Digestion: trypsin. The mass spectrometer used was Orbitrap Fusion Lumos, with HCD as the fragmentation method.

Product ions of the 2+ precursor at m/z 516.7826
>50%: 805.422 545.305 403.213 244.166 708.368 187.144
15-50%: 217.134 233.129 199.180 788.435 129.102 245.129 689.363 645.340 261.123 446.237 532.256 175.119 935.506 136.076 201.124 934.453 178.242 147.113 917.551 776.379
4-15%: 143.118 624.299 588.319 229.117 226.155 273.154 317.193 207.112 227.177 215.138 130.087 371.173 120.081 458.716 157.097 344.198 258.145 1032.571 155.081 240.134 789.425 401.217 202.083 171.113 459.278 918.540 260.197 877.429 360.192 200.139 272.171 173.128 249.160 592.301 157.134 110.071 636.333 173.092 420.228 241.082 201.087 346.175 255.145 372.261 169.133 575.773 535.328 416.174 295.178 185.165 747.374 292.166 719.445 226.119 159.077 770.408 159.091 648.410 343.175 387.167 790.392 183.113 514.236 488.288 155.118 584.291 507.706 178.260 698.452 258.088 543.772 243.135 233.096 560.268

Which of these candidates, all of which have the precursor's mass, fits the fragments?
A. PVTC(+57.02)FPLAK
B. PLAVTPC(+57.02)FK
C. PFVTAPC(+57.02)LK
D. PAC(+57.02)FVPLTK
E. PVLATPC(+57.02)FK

C: PFVTAPC(+57.02)LK.

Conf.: 99%
Ions assigned: 120.081 F immonium | 129.102 y1-H2O | 130.087 y1-NH3 | 147.113 y1 | 217.134 a2 | 245.129 b2 | 260.197 y2 | 344.198 b3 | 420.228 y3 | 588.319 y5 | 689.363 y6 | 788.435 y7 | 935.506 y8